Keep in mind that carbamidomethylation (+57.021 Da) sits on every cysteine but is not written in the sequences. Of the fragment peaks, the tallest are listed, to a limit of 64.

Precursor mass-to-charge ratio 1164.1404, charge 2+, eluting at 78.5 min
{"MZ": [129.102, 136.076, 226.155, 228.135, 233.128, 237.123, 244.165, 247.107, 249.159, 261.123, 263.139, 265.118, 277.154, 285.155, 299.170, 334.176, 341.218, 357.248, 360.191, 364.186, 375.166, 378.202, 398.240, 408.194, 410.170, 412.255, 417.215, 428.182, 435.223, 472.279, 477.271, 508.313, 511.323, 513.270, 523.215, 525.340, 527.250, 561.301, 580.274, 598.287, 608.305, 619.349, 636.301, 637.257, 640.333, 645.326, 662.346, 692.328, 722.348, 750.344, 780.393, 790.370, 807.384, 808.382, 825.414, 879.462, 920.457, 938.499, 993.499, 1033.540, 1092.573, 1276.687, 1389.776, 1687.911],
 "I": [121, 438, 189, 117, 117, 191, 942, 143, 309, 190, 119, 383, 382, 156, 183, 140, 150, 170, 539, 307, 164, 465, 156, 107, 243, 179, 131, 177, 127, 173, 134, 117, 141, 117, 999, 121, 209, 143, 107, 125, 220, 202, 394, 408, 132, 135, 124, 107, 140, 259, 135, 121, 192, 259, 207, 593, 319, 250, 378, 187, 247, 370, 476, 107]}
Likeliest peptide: IYTYVANILIAVNPYFDIPK
Confidence: confident
Modifications: none | Chemical formula: C114H171N23O29 | Precursor mass error: +2.1 ppm | Share of listed intensity explained: 77% | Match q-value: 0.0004 | From protein: Unconventional myosin-VI (MYO6, Q9UM54) | Protein positions: 86-105 | Protein's organism: Homo sapiens | Precursor neutral mass: 2326.266 Da | Stretches of unproven order: I1-Y2, Y4-V5, A6-N7, I10-A11, P14-Y15, P19-K20
Interpreted peaks:
- int(PYFD), 523.215
- y2, 244.165
- y7, 879.462
- b3-18, 360.191
- y12, 1389.776
- b3, 378.202
- imm Y, 136.076
- int(PYFDI), 636.301
- int(YT), 265.118
- b2, 277.154
- y8, 993.499
- y11, 1276.687
- a2, 249.159
- int(TYV), 364.186
- b7-17, 808.382
- b8, 938.499
- y9, 1092.573
- int(YTY-18), 410.170
- int(YTYV), 527.250
- b7, 825.414
- y5, 619.349
- int(YT-28), 237.123
- int(PY), 261.123
- y2-18, 226.155
- int(ANI), 299.170
- int(ANIL), 412.255
- int(YTY), 428.182
- y4, 472.279
- y3, 357.248
- int(NPY), 375.166
- int(VAN), 285.155
- int(VANI), 398.240
- int(NIL), 341.218
- int(YT-18), 247.107
- int(YVA), 334.176
- b5, 640.333
- int(TYVA), 435.223
- y1-18, 129.102
- int(YV), 263.139
- int(PY-28), 233.128
- int(NI), 228.135
- int(PYF), 408.194

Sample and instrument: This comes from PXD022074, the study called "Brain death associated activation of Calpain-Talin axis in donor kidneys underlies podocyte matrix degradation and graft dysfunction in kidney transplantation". The analysed material came from Homo sapiens. Experimental condition: run type: fraction series; material: kidney cortex biopsy, pooled; fraction: gel slice 06. Digestion protease: trypsin. MS instrument: Q Exactive HF.